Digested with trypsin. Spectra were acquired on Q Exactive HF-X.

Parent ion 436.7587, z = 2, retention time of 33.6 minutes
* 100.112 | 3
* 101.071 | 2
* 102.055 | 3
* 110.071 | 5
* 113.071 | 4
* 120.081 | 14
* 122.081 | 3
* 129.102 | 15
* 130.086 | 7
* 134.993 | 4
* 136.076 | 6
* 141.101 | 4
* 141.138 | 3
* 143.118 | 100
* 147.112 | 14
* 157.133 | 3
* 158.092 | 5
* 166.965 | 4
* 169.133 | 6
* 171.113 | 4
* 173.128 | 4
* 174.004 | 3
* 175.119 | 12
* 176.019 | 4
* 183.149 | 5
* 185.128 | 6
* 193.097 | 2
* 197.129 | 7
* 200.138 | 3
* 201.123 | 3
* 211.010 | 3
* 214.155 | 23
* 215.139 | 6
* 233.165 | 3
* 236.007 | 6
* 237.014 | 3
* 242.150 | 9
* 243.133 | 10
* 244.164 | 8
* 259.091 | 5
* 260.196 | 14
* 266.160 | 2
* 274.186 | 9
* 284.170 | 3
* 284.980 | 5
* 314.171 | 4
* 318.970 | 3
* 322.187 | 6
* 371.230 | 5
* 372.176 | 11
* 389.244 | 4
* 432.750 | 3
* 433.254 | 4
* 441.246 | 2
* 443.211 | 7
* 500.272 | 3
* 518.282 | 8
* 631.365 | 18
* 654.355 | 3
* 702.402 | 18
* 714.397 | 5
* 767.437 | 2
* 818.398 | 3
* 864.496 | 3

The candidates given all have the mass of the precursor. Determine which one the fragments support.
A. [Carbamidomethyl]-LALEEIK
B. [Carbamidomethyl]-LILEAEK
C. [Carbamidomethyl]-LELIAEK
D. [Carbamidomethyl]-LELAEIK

The answer is [Carbamidomethyl]-LALEEIK, option A.

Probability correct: 90%
Annotation: imm. E 102.055, y1-H2O 129.102, y1-NH3 130.086, a1 143.118, y1 147.112, int AL-CO 157.133, b1 171.113, int AL 185.128, a2 214.155, int LE-CO 215.139, b2 242.150, int LE 243.133, int EE 259.091, y2 260.196, int ALE 314.171, y3-H2O 371.230, int LEE 372.176, int ALEE 443.211, y4-H2O 500.272, y4 518.282, y5 631.365, y6 702.402